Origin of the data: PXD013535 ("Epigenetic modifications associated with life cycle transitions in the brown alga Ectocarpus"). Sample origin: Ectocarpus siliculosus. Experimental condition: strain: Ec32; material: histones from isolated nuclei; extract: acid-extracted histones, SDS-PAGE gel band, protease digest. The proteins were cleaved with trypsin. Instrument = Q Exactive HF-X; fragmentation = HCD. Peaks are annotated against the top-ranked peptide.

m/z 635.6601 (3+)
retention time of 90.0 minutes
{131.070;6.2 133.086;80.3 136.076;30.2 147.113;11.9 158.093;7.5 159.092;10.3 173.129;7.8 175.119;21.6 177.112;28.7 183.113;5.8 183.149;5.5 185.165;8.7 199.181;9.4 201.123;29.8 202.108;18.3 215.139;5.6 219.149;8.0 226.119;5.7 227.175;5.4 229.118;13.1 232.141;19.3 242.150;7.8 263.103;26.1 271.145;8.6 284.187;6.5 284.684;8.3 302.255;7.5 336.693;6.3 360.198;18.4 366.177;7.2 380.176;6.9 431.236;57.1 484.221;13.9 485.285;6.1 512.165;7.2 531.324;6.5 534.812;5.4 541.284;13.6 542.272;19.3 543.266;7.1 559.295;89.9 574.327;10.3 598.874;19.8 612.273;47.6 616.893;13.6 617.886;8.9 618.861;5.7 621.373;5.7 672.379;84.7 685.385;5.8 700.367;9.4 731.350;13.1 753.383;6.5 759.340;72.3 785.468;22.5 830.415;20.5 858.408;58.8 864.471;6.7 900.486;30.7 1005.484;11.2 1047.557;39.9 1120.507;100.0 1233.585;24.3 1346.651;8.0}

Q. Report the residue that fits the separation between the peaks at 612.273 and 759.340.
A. The residue matching the gap of 147.067 is phenylalanine (F), residue mass 147.068.

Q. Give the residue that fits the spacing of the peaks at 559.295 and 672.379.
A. The two peaks differ by 113.084; this matches leucine or isoleucine (L/I), residue mass 113.084.

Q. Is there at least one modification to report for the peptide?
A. Yes. To report: cyclisation to pyroglutamate on the N-terminus.

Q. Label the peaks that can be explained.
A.
175.119,y1
232.141,y2
360.198,y3
431.236,y4
559.295,y5
672.379,y6
336.693,y6++
785.468,y7
900.486,y8
1047.557,y9
484.221,b4
612.273,b5
759.340,b6
380.176,b6++
858.408,b7
1005.484,b8
1120.507,b9
1233.585,b10
158.093,y1-NH3
542.272,y5-NH3
731.350,a6
830.415,a7
199.181,internal-IL-CO
201.123,internal-DI-CO
227.175,internal-IL
229.118,internal-DI
242.150,internal-LQ
263.103,internal-FD

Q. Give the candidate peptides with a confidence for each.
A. [-17.0265]-QRTDQFVFDILQAQGR
P(correct): 99%

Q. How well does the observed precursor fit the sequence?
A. Compared with the calculated m/z (635.6586), the error amounts to +2.3 ppm.

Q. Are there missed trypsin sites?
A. Uncut after R2; total 1.